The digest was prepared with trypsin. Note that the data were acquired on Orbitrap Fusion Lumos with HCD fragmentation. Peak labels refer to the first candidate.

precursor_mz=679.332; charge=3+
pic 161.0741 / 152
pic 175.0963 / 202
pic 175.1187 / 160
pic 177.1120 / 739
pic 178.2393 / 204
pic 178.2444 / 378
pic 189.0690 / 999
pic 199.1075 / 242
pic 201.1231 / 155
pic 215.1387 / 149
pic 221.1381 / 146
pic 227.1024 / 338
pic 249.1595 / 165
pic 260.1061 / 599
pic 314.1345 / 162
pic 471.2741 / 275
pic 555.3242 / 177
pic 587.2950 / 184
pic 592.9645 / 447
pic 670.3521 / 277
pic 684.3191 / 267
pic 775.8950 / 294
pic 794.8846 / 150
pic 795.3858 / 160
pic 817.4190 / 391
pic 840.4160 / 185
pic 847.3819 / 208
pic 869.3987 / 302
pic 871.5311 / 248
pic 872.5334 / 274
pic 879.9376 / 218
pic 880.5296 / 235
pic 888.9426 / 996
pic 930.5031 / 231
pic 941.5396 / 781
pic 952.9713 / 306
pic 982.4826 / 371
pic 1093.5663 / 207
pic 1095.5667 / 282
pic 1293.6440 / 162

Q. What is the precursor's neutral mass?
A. A neutral mass of 2034.974 Da follows from (m/z − 1.00728) × 3.

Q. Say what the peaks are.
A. 161.0741: a2; 189.0690: b2; 199.1075: int(PE-28); 215.1387: int(TL); 227.1024: int(PE); 260.1061: b3; 314.1345: int(PES); 555.3242: y5; 592.9645: y16^3+; 670.3521: y6; 775.8950: y14^2+; 817.4190: y7; 840.4160: y15^2+; 879.9376: y16-18^2+; 888.9426: y16^2+; 930.5031: y8; 952.9713: y18^2+; 1093.5663: y9; 1293.6440: y11

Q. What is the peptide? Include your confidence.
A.
1. MGAPESGLAEYLFDKHTLG - 0.99